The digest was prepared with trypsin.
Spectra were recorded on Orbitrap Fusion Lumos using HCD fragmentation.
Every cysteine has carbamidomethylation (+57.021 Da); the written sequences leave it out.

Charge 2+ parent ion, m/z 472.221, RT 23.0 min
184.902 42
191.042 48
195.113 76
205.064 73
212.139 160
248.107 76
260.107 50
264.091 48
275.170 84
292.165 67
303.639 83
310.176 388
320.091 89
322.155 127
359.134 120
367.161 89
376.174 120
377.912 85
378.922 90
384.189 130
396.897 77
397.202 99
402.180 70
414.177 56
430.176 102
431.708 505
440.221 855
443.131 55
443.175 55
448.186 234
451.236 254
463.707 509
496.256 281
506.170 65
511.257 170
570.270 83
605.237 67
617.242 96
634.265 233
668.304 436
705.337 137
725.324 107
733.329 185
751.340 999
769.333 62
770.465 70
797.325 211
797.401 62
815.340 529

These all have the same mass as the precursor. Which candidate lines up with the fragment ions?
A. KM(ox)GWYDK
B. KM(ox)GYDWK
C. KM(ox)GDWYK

C, i.e. KM(ox)GDWYK.

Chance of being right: 99%
Labelled peaks: y(6)-CH4SO (751.340); prec-CH4SO 2+ (440.221); y(6) (815.340); prec-NH3 2+ (463.707); y(5) (668.304); y(2) (310.176); y(3) (496.256); b(4) (448.186); b(5) (634.265); b(6) (797.325); b(6)-CH4SO (733.329); b(2)-CH4SO (212.139); b(4)-CH4SO (384.189); internal GDW (359.134); b(4)-H2O (430.176); b(5)-NH3 (617.242); internal M(ox)GD (320.091); b(5)-CH4SO (570.270); y(2)-H2O (292.165); internal M(ox)GDW (506.170); a(6) (769.333)